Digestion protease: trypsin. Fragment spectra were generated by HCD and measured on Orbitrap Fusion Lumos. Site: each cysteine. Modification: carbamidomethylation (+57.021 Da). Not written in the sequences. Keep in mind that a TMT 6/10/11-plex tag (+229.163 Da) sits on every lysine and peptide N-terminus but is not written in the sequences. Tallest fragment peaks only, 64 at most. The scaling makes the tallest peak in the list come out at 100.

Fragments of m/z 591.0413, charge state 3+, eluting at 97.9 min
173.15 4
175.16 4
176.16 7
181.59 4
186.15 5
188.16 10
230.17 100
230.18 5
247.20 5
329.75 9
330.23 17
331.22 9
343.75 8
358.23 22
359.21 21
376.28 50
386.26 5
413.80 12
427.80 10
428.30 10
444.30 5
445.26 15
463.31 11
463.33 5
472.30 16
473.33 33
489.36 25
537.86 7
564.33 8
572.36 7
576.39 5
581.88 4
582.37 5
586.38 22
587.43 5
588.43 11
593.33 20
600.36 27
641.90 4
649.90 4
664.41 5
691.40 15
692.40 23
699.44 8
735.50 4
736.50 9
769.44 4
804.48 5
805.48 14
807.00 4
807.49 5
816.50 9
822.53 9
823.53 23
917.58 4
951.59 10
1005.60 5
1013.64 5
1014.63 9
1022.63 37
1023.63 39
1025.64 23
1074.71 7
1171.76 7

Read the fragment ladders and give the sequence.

The 3+ precursor at m/z 591.0413 corresponds to a neutral mass of 1770.102 Da.

y fragments, read from the C-terminus, starting with one water and one proton (19.018):
y1 376.28: +357.26 = K(+229.16)
y2 473.33: +97.05 = P
y ion 1074.71: +601.38 = unidentified residues
y ion 1171.76: +97.05 = P
MH+ minus the last y ion: 599.35 = unidentified residues

b ladder, read from the N-terminal end, beginning with a proton (1.007):
b1 359.21: +358.20 = E with the terminal +229.16
b2 472.30: +113.09 = L/I
b3 600.36: +128.06 = Q

Reading, N- to C-terminus: ELQP<601.38>PK (unresolved stretches are given as masses). I and L are not distinguished.

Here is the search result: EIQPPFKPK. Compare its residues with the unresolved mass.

PFK[+229.1629] weighs 601.379, for the gap of 601.38.
The peptide's calculated mass is 1770.101 Da.

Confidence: 99%
Peak assignments:
230.17 intact tag
331.22 a1
359.21 b1
376.28 y1
444.30 a2
472.30 b2
473.33 y2
537.86 y5^2
572.36 a3
586.38 y6^2
600.36 b3
641.90 y7-17^2
649.90 b7^2
699.44 internal PPFK
1074.71 y5
1171.76 y6